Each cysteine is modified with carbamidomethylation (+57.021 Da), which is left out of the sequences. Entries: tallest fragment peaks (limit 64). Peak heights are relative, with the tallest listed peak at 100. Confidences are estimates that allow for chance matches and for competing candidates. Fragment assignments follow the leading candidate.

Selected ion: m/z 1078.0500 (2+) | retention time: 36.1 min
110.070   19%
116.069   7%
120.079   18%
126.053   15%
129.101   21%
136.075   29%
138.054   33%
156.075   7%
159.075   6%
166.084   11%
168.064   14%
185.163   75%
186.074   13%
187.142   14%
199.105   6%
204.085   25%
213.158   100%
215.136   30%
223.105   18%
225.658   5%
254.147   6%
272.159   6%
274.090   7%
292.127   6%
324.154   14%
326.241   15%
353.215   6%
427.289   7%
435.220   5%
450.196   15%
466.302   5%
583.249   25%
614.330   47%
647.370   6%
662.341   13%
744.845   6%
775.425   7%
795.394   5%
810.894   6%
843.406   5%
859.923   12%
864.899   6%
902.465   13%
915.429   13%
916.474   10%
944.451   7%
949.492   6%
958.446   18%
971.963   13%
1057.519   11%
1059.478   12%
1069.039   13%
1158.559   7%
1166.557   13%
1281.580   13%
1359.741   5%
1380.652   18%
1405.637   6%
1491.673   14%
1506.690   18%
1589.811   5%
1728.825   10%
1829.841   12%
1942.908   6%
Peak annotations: 166.084 (y1) | 223.105 (y2) | 324.154 (y3) | 1166.557 (y10) | 1281.580 (y11) | 1380.652 (y12) | 864.899 (y15(2+)) | 1829.841 (y16) | 915.429 (y16(2+)) | 1942.908 (y17) | 971.963 (y17(2+)) | 213.158 (b2) | 326.241 (b3) | 427.289 (b4) | 647.370 (b6) | 775.425 (b7) | 1359.741 (b12) | 1589.811 (b14) | 795.394 (b14(2+)) | 859.923 (b15(2+)) | 916.474 (b16(2+)) | 1491.673 (y13-NH3) | 466.302 (b5-H2O) | 185.163 (a2) | 1069.039 (parent-H2O(2+)) | 159.075 (int TG) | 187.142 (int LT-CO) | 215.136 (int LT) | 254.147 (int LTG-H2O) | 272.159 (int LTG) | 292.127 (int YQ) | 435.220 (int LTGY) | 450.196 (int TGYQ) | 120.079 (imm(F)) | 136.075 (imm(Y))
Likeliest peptide: LVLTGYQVDKNKDDELTGF (high, 99%)
Modified residues: none; Formula: C96H151N23O33; Monoisotopic mass: 2154.0845 Da; Matched intensity: 59%; Bond coverage: 13 of 18; Taxon: Homo sapiens

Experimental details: Sample from Homo sapiens. Sample details: material: urine; clinical group: healthy; extract: endogenous peptide fraction (ultrafiltrate); fraction: fraction 7-9; method: LC-MS/MS, Q Exactive. MS/MS fragmentation: HCD.